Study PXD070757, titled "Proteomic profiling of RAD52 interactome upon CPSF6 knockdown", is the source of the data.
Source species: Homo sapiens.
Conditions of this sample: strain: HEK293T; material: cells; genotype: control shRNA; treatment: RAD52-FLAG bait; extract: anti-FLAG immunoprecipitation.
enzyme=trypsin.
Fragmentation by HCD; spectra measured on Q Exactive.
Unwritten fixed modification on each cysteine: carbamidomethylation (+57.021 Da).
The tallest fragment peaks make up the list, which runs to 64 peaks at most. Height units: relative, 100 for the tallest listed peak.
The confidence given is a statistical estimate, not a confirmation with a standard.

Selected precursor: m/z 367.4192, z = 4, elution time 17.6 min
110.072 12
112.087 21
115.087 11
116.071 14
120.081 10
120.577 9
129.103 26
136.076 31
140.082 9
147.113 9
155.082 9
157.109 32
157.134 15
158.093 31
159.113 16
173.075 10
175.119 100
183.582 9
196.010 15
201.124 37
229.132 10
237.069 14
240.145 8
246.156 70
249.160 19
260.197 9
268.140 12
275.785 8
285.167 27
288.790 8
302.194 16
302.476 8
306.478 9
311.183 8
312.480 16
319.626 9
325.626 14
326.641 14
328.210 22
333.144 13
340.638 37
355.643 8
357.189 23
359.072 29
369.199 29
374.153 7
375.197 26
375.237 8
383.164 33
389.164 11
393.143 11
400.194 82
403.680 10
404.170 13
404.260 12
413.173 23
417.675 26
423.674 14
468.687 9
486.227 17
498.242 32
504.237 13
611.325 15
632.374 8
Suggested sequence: RQDLEPSVEEAR plus a calcium ion in place of two protons (+37.947 Da), site not determined - 90%
Source protein: DNA repair protein RAD52 homolog (RAD52, P43351) | Organism: Homo sapiens | Measured neutral mass: 1465.648 Da
Assigned peaks: 112.087: imm. R-NH3 | 157.109: y1-H2O | 158.093: y1-NH3 | 175.119: y1 | 229.132: y2-NH3 | 246.156: y2 | 268.140: b2-NH3 | 285.167: b2 | 340.638: b5²⁺ | 357.189: y3-H2O | 375.197: y3 | 383.164: b3-NH3 | 389.164: b6²⁺ | 400.194: b3 | 423.674: b7-H2O²⁺ | 468.687: y8-H2O²⁺ | 486.227: y4-H2O | 504.237: y4